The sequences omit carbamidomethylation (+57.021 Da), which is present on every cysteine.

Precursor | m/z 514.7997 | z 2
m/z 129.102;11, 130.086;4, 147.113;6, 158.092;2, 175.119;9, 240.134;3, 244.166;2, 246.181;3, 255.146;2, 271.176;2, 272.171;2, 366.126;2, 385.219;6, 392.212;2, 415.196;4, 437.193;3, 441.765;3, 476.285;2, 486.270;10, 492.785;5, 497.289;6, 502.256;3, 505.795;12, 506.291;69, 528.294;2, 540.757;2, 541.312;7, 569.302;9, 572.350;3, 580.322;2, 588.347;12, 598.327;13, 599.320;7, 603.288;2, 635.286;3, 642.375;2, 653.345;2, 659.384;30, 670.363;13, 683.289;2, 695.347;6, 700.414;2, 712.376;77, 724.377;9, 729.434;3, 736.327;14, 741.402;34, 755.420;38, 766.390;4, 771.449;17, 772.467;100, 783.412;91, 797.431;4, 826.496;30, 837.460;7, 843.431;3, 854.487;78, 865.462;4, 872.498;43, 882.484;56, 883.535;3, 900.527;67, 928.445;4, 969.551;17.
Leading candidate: RTAQAAAALR (confidence 0.99)
Modified residues: none; Calculated mass: 1027.5887 Da; Precursor error: -3.7 ppm; Share of listed intensity explained: 34%; Bond coverage: 9 of 9; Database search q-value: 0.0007; Species: Homo sapiens; Residues the ladder does not order: none
Peaks accounted for: y(1)-NH3 = 158.092 | y(1) = 175.119 | y(2)-NH3 = 271.176 | precursor-H2O^2+ = 505.795 | precursor-NH3^2+ = 506.291 | b(5) = 528.294 | y(6) = 572.350 | b(6) = 599.320 | b(7)-NH3 = 653.345 | b(7) = 670.363 | y(7) = 700.414 | b(8)-NH3 = 724.377 | b(8) = 741.402 | y(8) = 771.449 | a(9) = 826.496 | b(9)-NH3 = 837.460 | b(9) = 854.487 | y(9) = 872.498

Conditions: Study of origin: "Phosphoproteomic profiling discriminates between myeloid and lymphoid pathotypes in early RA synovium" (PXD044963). Taxon: Homo sapiens. Proteins were cut into peptides with trypsin. MS/MS acquired on Q Exactive.